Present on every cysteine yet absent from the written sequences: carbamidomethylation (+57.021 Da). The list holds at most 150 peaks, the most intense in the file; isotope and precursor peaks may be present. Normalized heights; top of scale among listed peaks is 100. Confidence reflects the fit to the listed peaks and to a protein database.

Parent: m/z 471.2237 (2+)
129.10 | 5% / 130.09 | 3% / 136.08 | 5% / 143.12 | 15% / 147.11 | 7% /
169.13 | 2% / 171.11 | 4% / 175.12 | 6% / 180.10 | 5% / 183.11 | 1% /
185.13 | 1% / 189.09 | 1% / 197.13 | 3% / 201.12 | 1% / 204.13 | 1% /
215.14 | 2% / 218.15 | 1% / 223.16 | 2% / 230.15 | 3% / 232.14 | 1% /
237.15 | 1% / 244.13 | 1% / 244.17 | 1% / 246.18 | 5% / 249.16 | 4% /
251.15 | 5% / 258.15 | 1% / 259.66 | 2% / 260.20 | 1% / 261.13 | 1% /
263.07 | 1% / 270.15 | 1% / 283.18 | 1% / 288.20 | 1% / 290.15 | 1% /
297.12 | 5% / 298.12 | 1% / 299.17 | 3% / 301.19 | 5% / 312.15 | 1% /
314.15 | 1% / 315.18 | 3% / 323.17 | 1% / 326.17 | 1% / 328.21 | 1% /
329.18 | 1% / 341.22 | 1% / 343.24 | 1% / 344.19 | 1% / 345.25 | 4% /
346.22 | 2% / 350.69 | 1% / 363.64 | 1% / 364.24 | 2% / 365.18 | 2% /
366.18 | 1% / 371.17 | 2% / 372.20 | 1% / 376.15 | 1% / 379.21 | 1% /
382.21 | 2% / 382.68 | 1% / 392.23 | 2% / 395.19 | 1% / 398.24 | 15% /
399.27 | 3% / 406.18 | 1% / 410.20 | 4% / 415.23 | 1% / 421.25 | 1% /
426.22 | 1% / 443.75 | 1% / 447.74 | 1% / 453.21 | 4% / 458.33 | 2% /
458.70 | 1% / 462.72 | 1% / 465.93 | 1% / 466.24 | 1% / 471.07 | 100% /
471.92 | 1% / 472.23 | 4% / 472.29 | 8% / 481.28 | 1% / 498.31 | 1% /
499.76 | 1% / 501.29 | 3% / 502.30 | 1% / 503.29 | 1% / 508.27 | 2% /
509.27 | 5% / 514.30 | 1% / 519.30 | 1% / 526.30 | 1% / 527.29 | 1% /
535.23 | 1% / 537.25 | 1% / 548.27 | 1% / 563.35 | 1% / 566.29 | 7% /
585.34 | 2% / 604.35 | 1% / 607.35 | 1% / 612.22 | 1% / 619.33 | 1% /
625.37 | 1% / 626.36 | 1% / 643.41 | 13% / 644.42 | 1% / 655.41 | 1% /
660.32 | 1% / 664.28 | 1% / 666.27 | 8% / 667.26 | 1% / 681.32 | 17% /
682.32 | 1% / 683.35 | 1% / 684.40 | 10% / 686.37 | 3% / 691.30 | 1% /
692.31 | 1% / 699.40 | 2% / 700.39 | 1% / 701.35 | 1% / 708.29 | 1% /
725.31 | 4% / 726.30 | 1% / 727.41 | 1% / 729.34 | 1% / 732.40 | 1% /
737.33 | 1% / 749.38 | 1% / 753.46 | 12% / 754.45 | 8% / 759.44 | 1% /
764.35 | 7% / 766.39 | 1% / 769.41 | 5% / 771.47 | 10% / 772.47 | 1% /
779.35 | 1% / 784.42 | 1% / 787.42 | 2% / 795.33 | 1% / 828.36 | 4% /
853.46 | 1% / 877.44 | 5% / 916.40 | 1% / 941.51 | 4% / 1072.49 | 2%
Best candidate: LM[Oxidation]DLYDR
Estimated confidence: fairly high, 90%
Next best: n/a
Modifications: oxidation on M2 | Elemental formula: C40H64N10O14S | Calculated monoisotopic mass: 940.4324 Da | Mass error: +0.5 ppm | Bond coverage: 6 of 6 | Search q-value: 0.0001 | Source protein: L-2-hydroxyglutarate dehydrogenase, mitochondrial (g.32141, A0A1B6GLC0) | Residues: 143-149 | Measured neutral mass: 940.433 Da | Residues whose order the peaks leave open: none
Ions assigned:
mz,ion
136.08,imm(Y)
175.12,y(1)
197.13,b(2)-CH4SO
261.13,b(2)
290.15,y(2)
312.15,b(3)-CH4SO
376.15,b(3)
453.21,y(3)
462.72,precursor-NH3++
566.29,y(4)
681.32,y(5)
682.32,y(5) M+1
764.35,y(6)-CH4SO
828.36,y(6)
Apparently also in the isolation window: HLLHQGTVEPPGK, charge 3, m/z 471.59; its peaks: y(1) 147.11, y(2) 204.13, b(2) 251.15, y(3) 301.19, b(3) 364.24, y(4) 398.24, b(4) 501.29, b(6) 686.37, y(8) 784.42, b(7) 787.42

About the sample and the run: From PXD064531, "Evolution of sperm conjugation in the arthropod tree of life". Sample conditions: organism: Cuerna striata; material: spermatostyles (pooled from several males); extract: SDS-PAGE gel slice, in-gel tryptic digest; fraction: gel slice 2. Proteins were cut into peptides with trypsin. Data acquired on Orbitrap Fusion Lumos.